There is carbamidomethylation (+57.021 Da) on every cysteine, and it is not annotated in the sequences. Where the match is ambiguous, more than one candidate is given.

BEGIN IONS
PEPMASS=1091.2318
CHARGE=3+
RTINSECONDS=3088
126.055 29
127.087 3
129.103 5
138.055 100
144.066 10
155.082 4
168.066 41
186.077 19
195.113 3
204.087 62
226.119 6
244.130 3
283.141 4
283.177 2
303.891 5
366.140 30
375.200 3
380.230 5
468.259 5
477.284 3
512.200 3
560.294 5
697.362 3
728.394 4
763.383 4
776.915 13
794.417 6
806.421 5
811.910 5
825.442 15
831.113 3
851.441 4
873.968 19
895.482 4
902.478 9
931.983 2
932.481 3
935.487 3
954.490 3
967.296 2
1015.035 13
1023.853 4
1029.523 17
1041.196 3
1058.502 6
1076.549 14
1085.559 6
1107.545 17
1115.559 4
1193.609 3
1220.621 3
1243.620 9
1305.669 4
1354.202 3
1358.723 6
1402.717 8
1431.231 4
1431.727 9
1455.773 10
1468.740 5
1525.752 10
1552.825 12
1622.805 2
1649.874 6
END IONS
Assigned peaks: {"y4": 375.200, "y7": 697.362, "y8": 794.417, "y9": 851.441, "y11": 1076.549, "y14": 1358.723, "y15": 1455.773, "y15^2+": 728.394, "y16": 1552.825, "y16^2+": 776.915, "y17": 1649.874, "y17^2+": 825.442, "y18^2+": 873.968, "y19^2+": 902.478, "y21^2+": 1015.035, "y27^2+": 1305.669, "y28^2+": 1354.202, "y29^2+": 1402.717, "y30^2+": 1431.231, "y32^3+": 1029.523, "b3": 283.177, "b5": 468.259, "b12": 1115.559, "b13": 1243.620, "b15": 1468.740, "b16": 1525.752, "b16^2+": 763.383, "b17": 1622.805, "b17^2+": 811.910, "y1-H2O": 129.103, "y2-NH3": 244.130, "b5-NH3^2+": 226.119, "prec-NH3^3+": 1085.559, "int(PQG)": 283.141, "int(PPGK)": 380.230, "int(PPPGK)": 477.284, "y30^2+ 13C": 1431.727}
Assignment: GKPQGPPPQGGNQPQGPPPPPGKPQGPPPQGGNK - confident
PTMs: none
Elemental formula: C144H223N45O43
Calculated mass: 3270.6646 Da
Matched intensity: 41%
Backbone bonds with an ion: 19 of 33
Measured neutral mass: 3270.674 Da

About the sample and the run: Sampled organism(s): Homo sapiens. Conditions of this sample: material: stimulated saliva; extract: LysC and trypsin digest; method: nano-LC C18 reversed phase, Q Exactive HF, top12 DDA HCD. Ion dissociation was performed by HCD.